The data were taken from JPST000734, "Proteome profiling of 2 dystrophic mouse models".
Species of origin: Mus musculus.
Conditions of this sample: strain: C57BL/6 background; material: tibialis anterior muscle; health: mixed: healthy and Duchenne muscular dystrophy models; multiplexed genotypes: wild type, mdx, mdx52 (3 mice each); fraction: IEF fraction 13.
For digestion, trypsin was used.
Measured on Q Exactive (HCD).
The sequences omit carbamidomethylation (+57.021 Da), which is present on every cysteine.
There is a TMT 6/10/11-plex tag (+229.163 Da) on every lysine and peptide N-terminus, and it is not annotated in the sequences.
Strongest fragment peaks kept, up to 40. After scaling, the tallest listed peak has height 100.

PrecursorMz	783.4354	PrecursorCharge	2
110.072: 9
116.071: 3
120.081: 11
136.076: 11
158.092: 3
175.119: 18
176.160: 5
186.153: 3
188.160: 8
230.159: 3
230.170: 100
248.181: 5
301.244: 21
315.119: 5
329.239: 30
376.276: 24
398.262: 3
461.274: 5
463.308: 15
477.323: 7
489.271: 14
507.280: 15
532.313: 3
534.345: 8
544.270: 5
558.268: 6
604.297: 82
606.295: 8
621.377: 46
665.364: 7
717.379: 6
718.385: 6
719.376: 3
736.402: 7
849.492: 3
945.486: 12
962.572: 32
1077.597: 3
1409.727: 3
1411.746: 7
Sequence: VCN(deam)LIDSGTK, very high, 99%
Modifications: deamidation on N3 | Bonds covered: 9 of 9 | From protein: Methylmalonate-semialdehyde/malonate-semialdehyde dehydrogenase [acylating], mitochondrial (Aldh6a1, Q9EQ20) | Observed mass: 1564.856 Da
Peak annotations: y1+ +K (376.276), y2+ +T (477.323), y3+ +G (534.345), y4+ +S (621.377), y5+ +D (736.402), y6+ +I (849.492), y7+ +L (962.572), y8+ +N(deam) (1077.597), b1+ +V (329.239), b2+ +C (489.271), b3+ +N(deam) (604.297), b4+ +L (717.379), b6+ +ID (945.486), y5-NH3+ (719.376), a1+ (301.244), a2+ (461.274), cleaved tag (230.170)